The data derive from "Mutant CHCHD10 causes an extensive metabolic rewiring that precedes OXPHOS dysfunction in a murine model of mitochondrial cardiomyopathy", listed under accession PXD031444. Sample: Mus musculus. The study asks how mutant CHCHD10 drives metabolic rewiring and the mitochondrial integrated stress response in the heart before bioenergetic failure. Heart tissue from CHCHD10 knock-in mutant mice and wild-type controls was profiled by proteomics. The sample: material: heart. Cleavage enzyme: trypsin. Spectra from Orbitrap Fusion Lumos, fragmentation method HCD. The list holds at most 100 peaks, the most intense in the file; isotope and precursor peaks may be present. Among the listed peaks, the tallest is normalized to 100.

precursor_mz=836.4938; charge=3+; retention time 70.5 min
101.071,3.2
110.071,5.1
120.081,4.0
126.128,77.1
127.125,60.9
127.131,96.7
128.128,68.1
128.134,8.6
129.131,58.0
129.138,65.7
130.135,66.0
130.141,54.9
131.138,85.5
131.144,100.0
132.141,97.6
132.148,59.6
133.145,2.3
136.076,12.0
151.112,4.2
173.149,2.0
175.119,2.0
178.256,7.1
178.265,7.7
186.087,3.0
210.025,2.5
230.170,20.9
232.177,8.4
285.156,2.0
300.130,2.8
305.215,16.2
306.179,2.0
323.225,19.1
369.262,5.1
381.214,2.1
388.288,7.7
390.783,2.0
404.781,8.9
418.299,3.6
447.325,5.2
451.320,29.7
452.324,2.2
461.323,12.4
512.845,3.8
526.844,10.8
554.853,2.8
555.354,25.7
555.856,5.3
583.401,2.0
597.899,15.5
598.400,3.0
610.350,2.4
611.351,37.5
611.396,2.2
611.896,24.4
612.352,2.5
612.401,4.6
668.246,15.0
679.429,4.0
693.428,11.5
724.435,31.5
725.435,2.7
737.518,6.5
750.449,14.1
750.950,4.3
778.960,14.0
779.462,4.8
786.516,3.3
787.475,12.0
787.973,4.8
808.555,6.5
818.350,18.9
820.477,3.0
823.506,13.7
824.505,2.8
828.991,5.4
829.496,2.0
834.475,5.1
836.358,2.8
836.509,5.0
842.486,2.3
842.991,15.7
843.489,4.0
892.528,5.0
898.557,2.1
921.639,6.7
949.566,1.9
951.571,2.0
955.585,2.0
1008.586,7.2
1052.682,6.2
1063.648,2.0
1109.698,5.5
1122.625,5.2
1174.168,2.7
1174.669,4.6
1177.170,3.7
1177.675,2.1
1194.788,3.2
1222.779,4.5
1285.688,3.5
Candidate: [TMTpro]-K[TMTpro]ALMGLYNGQVLC[Carbamidomethyl]K[TMTpro], probability 0.99
Chemical formula: C94[13C]21H194N22[15N]6O28S2 | Theoretical neutral mass: 2506.4585 Da | Precursor error: +0.4 ppm | Cleavages seen: 13 of 13 | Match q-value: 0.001 | Source protein: Trifunctional enzyme subunit alpha, mitochondrial (Hadha, Q8BMS1) | Location: 337-350 | Organism: Mus musculus | Neutral mass: 2506.460 Da | Cleavage: one end was not made by the enzyme | Order not shown by the fragments: none
Fragment assignments: y1 451.32, y2 611.35, y2++ 306.18, y3 724.44, y4 823.51, y5 951.57, y6 1008.59, y7 1122.63, y8 1285.69, b1 737.52, b1++ 369.26, b2 808.56, b2++ 404.78, b3 921.64, b3++ 461.32, b4 1052.68, b4++ 526.84, b5 1109.70, b5++ 555.35, b6 1222.78, b6++ 611.90, b7++ 693.43, b8++ 750.45, b9++ 778.96, b10++ 842.99, b11++ 892.53, b10-NH3++ 834.48, a6 1194.79, internal GQ 186.09, internal GQV 285.16, internal NGQ 300.13, immonium Q 101.07, immonium Y 136.08, tag ion 305.22, tag reporter 126.13, tag reporter 127.13, tag reporter 127.13, tag reporter 128.13, tag reporter 128.13, tag reporter 129.13, tag reporter 129.14, tag reporter 130.14, tag reporter 130.14, tag reporter 131.14, tag reporter 131.14, tag reporter 132.14, tag reporter 132.15, tag reporter 133.15, y1 iso1 452.32, b5++ iso1 555.86, y2 iso1 612.35, b6++ iso1 612.40, y3 iso1 725.44, b8++ iso1 750.95, b9++ iso1 779.46, y4 iso1 824.51, b10++ iso1 843.49